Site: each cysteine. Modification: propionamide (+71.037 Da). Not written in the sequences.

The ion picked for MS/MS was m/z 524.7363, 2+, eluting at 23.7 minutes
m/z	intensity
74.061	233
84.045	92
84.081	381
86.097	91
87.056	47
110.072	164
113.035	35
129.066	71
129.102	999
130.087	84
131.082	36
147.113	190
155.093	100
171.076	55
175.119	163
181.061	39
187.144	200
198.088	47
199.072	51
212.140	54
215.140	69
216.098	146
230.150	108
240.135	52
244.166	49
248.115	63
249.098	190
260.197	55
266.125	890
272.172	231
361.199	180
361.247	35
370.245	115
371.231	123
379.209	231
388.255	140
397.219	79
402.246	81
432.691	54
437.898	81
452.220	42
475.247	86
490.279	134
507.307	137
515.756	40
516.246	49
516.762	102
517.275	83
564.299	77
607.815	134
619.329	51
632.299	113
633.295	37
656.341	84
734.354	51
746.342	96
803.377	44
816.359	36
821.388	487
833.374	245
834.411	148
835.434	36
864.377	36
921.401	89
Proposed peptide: TNSNDDNIR, probability 99%
PTMs: none; Intensity explained: 17%; Bond coverage: 6 of 8; Source protein: THO complex subunit 5 (THOC5, Q13769); Organism: Homo sapiens; Residues the ladder does not order: T1-N2, N7-I8
What each peak is:
74.061 → a(1)
86.097 → Imm-L/I
87.056 → Imm-N
175.119 → y(1)
198.088 → b(2)-H2O
199.072 → b(2)-NH3
216.098 → b(2)
402.246 → y(3)
517.275 → y(4)
632.299 → y(5)
746.342 → y(6)
816.359 → y(7)-NH3
833.374 → y(7)

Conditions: The sample was obtained from Homo sapiens. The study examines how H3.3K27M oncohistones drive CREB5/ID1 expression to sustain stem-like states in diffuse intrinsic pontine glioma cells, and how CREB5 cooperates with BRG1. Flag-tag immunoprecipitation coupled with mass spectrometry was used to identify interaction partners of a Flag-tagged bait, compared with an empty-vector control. Conditions of this sample: material: anti-Flag immunoprecipitate from whole-cell lysate; extract: Flag affinity pull-down, SDS-PAGE gel bands. The proteins had been digested by trypsin. Instrument = Q Exactive HF; fragmentation = HCD.